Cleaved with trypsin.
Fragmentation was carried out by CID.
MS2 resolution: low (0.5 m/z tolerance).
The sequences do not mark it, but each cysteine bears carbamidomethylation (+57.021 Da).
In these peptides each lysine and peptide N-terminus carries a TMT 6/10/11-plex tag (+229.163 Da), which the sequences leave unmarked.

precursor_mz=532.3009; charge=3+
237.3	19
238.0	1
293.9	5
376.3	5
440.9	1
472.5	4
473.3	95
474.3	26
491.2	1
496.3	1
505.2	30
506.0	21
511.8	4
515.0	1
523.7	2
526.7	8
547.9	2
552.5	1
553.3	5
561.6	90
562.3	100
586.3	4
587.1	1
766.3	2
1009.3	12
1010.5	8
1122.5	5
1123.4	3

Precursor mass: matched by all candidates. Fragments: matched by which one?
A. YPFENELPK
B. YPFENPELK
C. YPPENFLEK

The answer is A. Matched ions (b and y): 9 for A, 3 for B and 4 for C.

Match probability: 0.99
Peak labels:
473.3  y_2
561.6  b_7++
505.2  b_6++
474.3  y_2 13C
237.3  y_2++
1009.3  b_6
1010.5  b_6 13C
1122.5  b_7
376.3  y_1
293.9  y_3++
586.3  y_3
1123.4  b_7 13C
766.3  b_4
587.1  y_3 13C